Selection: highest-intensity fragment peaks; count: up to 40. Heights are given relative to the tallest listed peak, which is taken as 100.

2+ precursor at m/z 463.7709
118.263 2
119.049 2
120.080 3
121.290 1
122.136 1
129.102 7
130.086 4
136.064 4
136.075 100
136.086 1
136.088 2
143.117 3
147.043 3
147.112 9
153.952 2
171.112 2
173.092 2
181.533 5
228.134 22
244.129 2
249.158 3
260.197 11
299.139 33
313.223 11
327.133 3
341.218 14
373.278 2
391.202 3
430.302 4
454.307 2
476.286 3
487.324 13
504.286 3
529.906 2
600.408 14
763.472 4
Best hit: YYIGGLLK
Reliability: very high
Modified residues: none | Molecular formula: C46H71N9O11 | Intensity explained: 81% | Bond coverage: 7 of 7 | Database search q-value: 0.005 | Measured neutral mass: 925.527 Da | Residues the ladder does not order: none
Peaks accounted for:
136.075: imm. Y
299.139: a2
228.134: int. IGG
341.218: int. IGGL
600.408: y6
487.324: y5
260.197: y2
147.112: y1
129.102: y1-H2O
763.472: y7
130.086: y1-NH3
430.302: y4
327.133: b2
143.117: int. IG-CO
373.278: y3
171.112: int. IG

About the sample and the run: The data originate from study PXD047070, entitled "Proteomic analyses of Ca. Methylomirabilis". The sample was prepared from Methylomirabilis (SeqCode). Proteomic profiling of a bioreactor enrichment culture of Candidatus Methylomirabilis performing methane-dependent complete denitrification. Per the protocol, three biological replicates were sampled at the enrichment stage (day 380) and at the purification stage (day 1330); only one run is deposited. Experimental condition: treatment: methane-dependent complete denitrification; method: LC-MS/MS data-dependent acquisition. Digest: trypsin. Precursor fragmentation: HCD.